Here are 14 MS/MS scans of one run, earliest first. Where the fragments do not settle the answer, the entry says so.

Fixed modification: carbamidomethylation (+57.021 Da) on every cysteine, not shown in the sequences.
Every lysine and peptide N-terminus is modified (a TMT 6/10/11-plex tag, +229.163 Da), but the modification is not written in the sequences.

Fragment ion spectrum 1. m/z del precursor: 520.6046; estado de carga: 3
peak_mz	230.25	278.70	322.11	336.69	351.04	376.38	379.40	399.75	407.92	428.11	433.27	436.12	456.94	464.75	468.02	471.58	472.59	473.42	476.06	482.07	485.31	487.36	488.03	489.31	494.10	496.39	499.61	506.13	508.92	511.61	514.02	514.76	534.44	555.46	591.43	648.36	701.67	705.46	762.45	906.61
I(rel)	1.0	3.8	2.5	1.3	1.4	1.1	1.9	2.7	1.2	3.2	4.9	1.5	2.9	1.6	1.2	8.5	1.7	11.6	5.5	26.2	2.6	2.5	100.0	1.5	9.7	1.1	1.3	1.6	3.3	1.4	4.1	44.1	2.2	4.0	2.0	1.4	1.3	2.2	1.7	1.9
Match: RTS[Phospho]SGGGGGTGK
Reliability: 0.80
Also possible: RTSS[Phospho]GGGGGTGK 0.10; RT[Phospho]SSGGGGGTGK 0.10
Too few site-determining ions to place the modification firmly.
Fragment ions for the first candidate:
parent-H3PO4(3+) 488.03
parent-H2O(3+) 514.76
y2 433.27
b9(2+) 514.02
b10-H2O(2+) 555.46
b3-H3PO4(2+) 278.70
b6(2+) 428.11
b7(2+) 456.94
b5(2+) 399.75
b8(2+) 485.31
b2 487.36
b4-H3PO4(2+) 322.11
y6 705.46
y3 534.44
y7 762.45

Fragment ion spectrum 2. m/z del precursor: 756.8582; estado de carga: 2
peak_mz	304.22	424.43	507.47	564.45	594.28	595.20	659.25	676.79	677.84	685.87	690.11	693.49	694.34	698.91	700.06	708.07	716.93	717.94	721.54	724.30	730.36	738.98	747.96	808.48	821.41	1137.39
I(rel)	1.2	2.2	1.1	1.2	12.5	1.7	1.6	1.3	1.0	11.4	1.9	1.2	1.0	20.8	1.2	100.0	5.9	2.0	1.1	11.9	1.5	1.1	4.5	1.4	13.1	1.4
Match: GHTS[Phospho]PCGMK
Reliability: 0.90
Also possible: GHT[Phospho]SPCGMK 0.05
Too few site-determining ions to place the modification firmly.
Fragment ions for the first candidate:
parent-H3PO4(2+) 708.07
y5 821.41
b4-H3PO4 594.28
y4 724.30
parent-H2O(2+) 747.96
b2 424.43
b4-H3PO4 M+1 595.20

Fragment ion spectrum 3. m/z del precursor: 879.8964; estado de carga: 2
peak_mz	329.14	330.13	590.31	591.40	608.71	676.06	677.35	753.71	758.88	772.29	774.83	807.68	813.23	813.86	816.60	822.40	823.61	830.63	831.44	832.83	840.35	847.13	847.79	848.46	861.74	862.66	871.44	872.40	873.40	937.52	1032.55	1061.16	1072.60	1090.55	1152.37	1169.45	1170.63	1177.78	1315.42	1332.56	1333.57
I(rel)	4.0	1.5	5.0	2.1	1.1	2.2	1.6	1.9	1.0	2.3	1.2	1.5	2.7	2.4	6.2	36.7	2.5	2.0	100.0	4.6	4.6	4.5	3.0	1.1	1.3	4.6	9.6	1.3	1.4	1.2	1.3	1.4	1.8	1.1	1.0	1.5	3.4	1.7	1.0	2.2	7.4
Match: STGDSQNLGSSS[Phospho]PGR
Reliability: 0.60
Also possible: STGDSQNLGS[Phospho]SSPGR 0.15; STGDSQNLGSS[Phospho]SPGR 0.15
Too few site-determining ions to place the modification firmly.
Fragment ions for the first candidate:
y8-H2O 822.40
b4 590.31
y8 840.35
y3 329.14
b12-H3PO4 1332.56
b4 M+1 591.40
b8 1032.55

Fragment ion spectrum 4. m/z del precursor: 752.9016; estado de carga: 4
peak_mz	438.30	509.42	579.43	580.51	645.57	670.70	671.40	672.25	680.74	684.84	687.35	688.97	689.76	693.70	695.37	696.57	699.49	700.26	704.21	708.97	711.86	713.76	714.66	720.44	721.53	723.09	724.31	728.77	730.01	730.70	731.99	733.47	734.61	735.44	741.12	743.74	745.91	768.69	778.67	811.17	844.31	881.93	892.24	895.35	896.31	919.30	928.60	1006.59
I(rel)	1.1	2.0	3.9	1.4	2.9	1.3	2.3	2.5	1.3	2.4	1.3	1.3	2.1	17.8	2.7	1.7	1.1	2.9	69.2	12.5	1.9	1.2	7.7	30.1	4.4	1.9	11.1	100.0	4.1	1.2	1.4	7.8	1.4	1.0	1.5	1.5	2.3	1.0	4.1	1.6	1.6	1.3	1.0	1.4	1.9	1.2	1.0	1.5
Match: HAAPAPSAKSS[Phospho]PS[Phospho]KHQPPPIR
Reliability: 0.70
Also possible: HAAPAPSAKS[Phospho]S[Phospho]PSKHQPPPIR 0.15; HAAPAPSAKS[Phospho]SPS[Phospho]KHQPPPIR 0.05; HAAPAPS[Phospho]AKSS[Phospho]PSKHQPPPIR 0.05
Too few site-determining ions to place the modification firmly.
Fragment ions for the first candidate:
parent-H3PO4(4+) 728.77
y10-H2O(2+) 724.31
y10(2+) 733.47
y5 579.43
b9(2+) 645.57
y5 M+1 580.51

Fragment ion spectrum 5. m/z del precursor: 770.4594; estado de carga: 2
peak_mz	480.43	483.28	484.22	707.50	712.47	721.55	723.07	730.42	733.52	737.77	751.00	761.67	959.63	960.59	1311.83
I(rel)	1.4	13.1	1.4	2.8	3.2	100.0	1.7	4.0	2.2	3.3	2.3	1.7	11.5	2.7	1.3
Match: AVT[Phospho]PEKK
Reliability: 0.90
Also possible: -
Fragment ions:
parent-H3PO4(2+) 721.55
b3-H3PO4 483.28
y4 959.63
y4 M+1 960.59
y2 733.52
b3-H3PO4 M+1 484.22

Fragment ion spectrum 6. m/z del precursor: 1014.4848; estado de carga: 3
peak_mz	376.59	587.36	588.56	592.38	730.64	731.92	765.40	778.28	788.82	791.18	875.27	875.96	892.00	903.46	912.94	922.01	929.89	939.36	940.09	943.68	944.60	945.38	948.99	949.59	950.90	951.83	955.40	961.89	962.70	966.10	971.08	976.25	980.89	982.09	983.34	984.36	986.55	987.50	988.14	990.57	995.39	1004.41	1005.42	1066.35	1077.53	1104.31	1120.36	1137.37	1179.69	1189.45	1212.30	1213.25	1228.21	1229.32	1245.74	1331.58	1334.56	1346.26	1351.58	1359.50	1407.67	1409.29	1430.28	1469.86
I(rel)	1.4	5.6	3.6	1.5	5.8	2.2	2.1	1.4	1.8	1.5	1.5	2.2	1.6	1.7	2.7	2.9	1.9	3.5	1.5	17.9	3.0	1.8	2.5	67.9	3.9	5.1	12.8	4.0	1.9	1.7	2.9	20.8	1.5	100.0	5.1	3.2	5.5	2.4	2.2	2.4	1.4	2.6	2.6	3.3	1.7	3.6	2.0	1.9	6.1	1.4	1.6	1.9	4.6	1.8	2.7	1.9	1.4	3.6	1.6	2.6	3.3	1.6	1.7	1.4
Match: KPESSKDS[Phospho]S[Phospho]EDESGPEEK
Reliability: 0.55
Also possible: KPESS[Phospho]KDS[Phospho]SEDESGPEEK 0.10; KPESS[Phospho]KDSS[Phospho]EDESGPEEK 0.10; KPES[Phospho]SKDS[Phospho]SEDESGPEEK 0.05; anything else 0.20
Too few site-determining ions to place the modification firmly.
Fragment ions for the first candidate:
parent-H3PO4(3+) 982.09
b7(2+) 730.64
b1 587.36
y7-H2O 986.55
y17(2+) 1228.21
b10(2+) 961.89
b10-H3PO4(2+) 912.94
y7 1004.41

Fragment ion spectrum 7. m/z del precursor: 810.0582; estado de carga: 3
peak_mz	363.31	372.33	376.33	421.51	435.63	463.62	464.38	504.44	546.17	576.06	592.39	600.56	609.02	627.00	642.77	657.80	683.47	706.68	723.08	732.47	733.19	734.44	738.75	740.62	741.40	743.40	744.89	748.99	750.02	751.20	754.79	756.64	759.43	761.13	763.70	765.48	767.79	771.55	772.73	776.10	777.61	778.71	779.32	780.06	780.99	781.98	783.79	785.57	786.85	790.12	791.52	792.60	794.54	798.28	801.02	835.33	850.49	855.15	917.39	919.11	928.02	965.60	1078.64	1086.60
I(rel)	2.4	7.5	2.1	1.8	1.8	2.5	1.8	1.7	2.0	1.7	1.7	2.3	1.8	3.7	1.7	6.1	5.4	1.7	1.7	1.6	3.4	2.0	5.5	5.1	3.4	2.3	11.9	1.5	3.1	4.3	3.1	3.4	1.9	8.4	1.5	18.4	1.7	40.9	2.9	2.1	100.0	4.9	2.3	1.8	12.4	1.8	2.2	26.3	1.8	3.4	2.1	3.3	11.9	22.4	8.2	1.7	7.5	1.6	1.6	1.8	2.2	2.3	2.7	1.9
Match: KSS[Phospho]PSTGS[Phospho]LDSGNESK
Reliability: 0.40
Also possible: KSS[Phospho]PST[Phospho]GSLDSGNESK 0.25; KSS[Phospho]PS[Phospho]TGSLDSGNESK 0.15; KS[Phospho]SPSTGS[Phospho]LDSGNESK 0.05; anything else 0.15
Too few site-determining ions to place the modification firmly.
Fragment ions for the first candidate:
parent-H3PO4(3+) 777.61
y13-H2O(2+) 785.57
b10-H2O(2+) 780.99
y13(2+) 794.54
y6 850.49
b3-H3PO4(2+) 372.33
b9-H3PO4(2+) 683.47
b8-H3PO4(2+) 627.00
b10(2+) 790.12
y8 1078.64
y7 965.60
b3-H3PO4 743.40
y1 376.33

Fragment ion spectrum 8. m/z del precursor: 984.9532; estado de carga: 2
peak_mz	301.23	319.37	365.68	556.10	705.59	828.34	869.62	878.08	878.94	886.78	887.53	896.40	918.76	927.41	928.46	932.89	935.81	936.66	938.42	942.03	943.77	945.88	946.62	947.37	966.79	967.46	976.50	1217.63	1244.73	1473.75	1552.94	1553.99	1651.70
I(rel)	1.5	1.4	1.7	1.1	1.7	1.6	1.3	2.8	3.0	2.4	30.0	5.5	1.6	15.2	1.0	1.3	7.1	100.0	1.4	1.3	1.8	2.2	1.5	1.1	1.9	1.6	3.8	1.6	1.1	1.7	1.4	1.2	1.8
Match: S[Phospho]RTASLTS[Phospho]AASIDGSR
Reliability: 0.20
Also possible: SRT[Phospho]ASLTS[Phospho]AASIDGSR 0.15; S[Phospho]RTASLTSAAS[Phospho]IDGSR 0.15; SRT[Phospho]ASLTSAAS[Phospho]IDGSR 0.10; anything else 0.40
Too few site-determining ions to place the modification firmly.
Fragment ions for the first candidate:
y10-H3PO4 946.62
b13-H3PO4 1552.94
y3 319.37
b13-H3PO4 M+1 1553.99

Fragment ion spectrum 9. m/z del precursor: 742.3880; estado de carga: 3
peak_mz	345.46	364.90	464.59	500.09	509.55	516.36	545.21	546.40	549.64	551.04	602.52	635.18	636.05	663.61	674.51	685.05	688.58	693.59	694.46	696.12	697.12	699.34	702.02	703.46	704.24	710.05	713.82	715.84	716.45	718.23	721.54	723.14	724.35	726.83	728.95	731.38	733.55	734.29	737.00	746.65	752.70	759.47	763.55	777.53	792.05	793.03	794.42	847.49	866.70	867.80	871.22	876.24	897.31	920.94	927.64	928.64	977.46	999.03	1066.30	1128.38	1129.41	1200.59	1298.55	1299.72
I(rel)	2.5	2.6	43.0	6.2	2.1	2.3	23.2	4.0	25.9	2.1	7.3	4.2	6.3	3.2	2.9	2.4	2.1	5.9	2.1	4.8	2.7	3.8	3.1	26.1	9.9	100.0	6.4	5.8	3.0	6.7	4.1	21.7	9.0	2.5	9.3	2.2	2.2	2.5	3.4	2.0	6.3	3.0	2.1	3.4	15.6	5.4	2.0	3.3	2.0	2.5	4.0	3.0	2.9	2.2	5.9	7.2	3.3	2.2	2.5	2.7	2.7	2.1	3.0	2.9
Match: DMS[Phospho]PSEGDVAPPKK
Reliability: 0.95
Also possible: -
Fragment ions:
parent-H3PO4(3+) 710.05
y4(2+) 464.59
y6(2+) 549.64
b3-H3PO4 545.21
y11(2+) 792.05
y4 927.64
b3-H3PO4 M+1 546.40
b10 1298.55
b10 M+1 1299.72
b8 1128.38
y2 733.55
b10-H3PO4 1200.59

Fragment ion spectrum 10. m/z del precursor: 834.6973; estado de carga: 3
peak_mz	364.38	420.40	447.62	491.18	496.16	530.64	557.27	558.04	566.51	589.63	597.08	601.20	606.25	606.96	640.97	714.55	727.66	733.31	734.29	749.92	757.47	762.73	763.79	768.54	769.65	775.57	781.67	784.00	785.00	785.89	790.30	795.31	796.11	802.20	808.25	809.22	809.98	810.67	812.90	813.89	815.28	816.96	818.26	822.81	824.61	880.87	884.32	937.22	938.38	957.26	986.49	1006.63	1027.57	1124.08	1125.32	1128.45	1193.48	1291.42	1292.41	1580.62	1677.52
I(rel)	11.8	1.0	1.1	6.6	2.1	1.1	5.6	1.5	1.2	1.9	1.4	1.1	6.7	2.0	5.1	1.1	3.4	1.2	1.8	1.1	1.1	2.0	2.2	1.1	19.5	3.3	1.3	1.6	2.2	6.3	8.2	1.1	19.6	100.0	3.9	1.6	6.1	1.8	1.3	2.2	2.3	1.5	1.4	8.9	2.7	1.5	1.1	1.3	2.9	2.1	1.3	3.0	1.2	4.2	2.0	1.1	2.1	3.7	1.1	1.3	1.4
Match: AKS[Phospho]PSSDS[Phospho]WTCADASTGR
Reliability: 0.50
Also possible: AKS[Phospho]PS[Phospho]SDSWTCADASTGR 0.30; AKS[Phospho]PSS[Phospho]DSWTCADASTGR 0.10
Too few site-determining ions to place the modification firmly.
Fragment ions for the first candidate:
parent-H3PO4(3+) 802.20
b3-H3PO4(2+) 364.38
y15-H3PO4(2+) 790.30
y6 606.25
y5 491.18
b7-H3PO4(2+) 557.27
b8-H3PO4(2+) 640.97
y11 1291.42
b13(2+) 1006.63
y9 938.38
b13-H3PO4(2+) 957.26
y11 M+1 1292.41

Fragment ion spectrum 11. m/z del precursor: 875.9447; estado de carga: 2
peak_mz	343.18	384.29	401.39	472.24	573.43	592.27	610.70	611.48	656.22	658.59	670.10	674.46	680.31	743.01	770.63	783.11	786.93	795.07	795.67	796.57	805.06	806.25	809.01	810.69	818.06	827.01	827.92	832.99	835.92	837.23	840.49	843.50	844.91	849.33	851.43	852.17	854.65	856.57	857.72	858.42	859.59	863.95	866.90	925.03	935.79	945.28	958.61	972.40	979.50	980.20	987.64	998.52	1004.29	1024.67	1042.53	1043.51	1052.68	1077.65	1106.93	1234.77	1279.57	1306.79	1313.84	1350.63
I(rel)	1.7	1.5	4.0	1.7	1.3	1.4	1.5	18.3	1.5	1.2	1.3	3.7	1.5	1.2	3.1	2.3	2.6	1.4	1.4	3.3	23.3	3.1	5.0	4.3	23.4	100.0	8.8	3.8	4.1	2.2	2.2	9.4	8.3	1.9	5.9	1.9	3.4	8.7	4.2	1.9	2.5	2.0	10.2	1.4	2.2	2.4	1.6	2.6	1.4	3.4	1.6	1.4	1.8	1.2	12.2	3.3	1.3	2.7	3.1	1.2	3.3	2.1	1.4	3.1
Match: LETTPTTS[Phospho]PLPER
Reliability: 0.85
Also possible: anything else 0.15
Fragment ions:
parent-H3PO4(2+) 827.01
y5 611.48
b8-H3PO4 1042.53
parent-H2O(2+) 866.90
y3 401.39
b4 674.46
b6-H2O 854.65
b8-H3PO4 M+1 1043.51
y11 1279.57
b10 1350.63
y9 1077.65
y9-H3PO4 979.50

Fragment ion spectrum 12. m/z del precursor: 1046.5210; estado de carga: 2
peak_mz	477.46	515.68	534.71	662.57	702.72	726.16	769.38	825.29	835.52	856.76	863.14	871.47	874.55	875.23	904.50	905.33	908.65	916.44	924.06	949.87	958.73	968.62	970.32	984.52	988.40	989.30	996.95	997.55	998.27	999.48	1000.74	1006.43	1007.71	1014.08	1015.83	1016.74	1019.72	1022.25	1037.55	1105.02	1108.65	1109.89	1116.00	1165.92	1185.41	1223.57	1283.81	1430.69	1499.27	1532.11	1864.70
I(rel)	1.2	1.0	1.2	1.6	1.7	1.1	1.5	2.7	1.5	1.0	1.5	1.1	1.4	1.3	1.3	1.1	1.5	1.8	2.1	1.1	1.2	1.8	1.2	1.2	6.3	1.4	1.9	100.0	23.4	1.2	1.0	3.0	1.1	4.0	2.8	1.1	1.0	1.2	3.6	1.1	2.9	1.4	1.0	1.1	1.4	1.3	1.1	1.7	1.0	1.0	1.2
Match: DKS[Phospho]DSETEGLVFAR
Reliability: 0.85
Also possible: anything else 0.15
Fragment ions:
parent-H3PO4(2+) 997.55
parent-H2O(2+) 1037.55
y10 1108.65
b12(2+) 924.06

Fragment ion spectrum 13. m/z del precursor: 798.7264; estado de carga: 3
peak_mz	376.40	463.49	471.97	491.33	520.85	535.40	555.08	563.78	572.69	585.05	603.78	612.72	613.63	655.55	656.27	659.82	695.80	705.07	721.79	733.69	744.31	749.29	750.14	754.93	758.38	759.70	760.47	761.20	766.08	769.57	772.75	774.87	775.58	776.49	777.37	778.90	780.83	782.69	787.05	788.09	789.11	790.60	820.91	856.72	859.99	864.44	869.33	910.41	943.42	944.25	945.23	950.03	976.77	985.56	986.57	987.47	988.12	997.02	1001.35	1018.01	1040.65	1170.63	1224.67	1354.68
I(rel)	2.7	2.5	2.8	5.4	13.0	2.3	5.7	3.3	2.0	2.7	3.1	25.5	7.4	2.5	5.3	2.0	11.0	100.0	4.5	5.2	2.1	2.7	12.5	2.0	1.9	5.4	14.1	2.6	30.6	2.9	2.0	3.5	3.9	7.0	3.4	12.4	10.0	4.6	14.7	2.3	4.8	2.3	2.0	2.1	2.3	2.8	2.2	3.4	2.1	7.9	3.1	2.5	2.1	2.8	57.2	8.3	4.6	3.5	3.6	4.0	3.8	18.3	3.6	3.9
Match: MGPSSSPIPSPSPS[Phospho]PTDSK
Reliability: 0.60
Also possible: MGPSSSPIPSPSPSPT[Phospho]DSK 0.25; MGPSSSPIPSPSPSPTDS[Phospho]K 0.10
Too few site-determining ions to place the modification firmly.
Fragment ions for the first candidate:
y11(2+) 705.07
b8 986.57
parent-H3PO4(3+) 766.08
y9(2+) 612.72
b10 1170.63
y7(2+) 520.85
y11-H2O(2+) 695.80
b8 M+1 987.47
b12 1354.68
y7 1040.65
y9 1224.67
y1 376.40
y2 463.49
b16-H3PO4(2+) 859.99
y6 943.42

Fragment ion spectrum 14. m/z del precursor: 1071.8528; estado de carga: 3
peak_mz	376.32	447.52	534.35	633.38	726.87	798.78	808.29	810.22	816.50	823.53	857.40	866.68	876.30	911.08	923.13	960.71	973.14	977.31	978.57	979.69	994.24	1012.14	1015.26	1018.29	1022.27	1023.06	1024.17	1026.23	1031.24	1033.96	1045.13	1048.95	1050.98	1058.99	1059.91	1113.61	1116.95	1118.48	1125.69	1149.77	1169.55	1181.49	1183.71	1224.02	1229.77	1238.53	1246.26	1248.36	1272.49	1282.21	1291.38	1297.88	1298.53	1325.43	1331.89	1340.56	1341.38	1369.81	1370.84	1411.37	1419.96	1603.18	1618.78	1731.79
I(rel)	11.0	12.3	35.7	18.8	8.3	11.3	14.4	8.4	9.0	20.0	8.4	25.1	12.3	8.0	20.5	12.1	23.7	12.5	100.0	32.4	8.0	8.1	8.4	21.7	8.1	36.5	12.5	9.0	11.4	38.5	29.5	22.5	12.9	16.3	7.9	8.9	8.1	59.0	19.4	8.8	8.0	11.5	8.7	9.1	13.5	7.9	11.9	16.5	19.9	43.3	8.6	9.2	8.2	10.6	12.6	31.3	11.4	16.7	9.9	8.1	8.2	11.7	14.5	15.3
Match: ESETFSDSS[Phospho]PIEIIDEFPTFVSAK
Reliability: 0.40
Also possible: ESETFS[Phospho]DSSPIEIIDEFPTFVSAK 0.15; ESETFSDS[Phospho]SPIEIIDEFPTFVSAK 0.15; ES[Phospho]ETFSDSSPIEIIDEFPTFVSAK 0.10; anything else 0.20
Too few site-determining ions to place the modification firmly.
Fragment ions for the first candidate:
y7 978.57
b17(2+) 1118.48
b20-H2O(2+) 1282.21
y3 534.35
y7 M+1 979.69
b21(2+) 1340.56
b16(2+) 1045.13
b13(2+) 866.68
b14(2+) 923.13
b5 823.53
y8 1125.69
y4 633.38
y10 1369.81
b13 1731.79
b12 1618.78
b21-H2O(2+) 1331.89
b9-H3PO4 1181.49
y12(2+) 798.78
y1 376.32
b20(2+) 1291.38
b13-H2O(2+) 857.40

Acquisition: This one is from Mus musculus. Striatum lysed in RIPA, acetone precipitated, reduced/alkylated, trypsin digested, TMT labelled and pooled; phosphopeptides enriched with Fe-NTA; nanoLC on PepMap C18 (240 min gradient), Orbitrap Fusion SPS-MS3. Sample conditions: material: striatum; treatment: L-DOPA; extract: phosphopeptide enrichment (Fe-NTA). The proteins were cleaved with trypsin. Instrument: Orbitrap Fusion, CID. Expect fragment mass errors of up to 0.5 m/z.